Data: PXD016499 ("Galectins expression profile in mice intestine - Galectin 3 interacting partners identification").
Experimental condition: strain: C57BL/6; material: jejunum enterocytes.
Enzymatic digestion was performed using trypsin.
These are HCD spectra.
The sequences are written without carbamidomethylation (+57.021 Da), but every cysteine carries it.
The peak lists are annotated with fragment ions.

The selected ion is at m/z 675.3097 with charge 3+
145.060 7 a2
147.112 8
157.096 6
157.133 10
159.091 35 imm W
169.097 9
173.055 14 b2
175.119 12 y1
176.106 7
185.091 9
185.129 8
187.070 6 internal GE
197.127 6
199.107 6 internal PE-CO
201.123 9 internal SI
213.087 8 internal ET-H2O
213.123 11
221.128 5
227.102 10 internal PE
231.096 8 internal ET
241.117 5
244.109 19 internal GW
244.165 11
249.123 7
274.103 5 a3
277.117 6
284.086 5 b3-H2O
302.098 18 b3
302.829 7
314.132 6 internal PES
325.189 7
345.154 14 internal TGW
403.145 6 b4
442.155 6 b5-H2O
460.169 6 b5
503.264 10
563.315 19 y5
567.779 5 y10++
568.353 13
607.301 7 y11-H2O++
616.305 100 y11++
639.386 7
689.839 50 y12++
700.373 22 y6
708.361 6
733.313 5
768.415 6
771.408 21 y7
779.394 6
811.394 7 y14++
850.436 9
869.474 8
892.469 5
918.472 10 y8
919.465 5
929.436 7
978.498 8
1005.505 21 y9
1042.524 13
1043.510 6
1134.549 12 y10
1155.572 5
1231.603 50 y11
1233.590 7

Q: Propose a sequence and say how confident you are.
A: DGETGWFPESFAHSITSR (0.99)

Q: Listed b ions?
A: b2, b3, b4 and b5.

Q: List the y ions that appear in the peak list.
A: y1, y5, y6, y7, y8, y9, y10, y11, y12 and y14.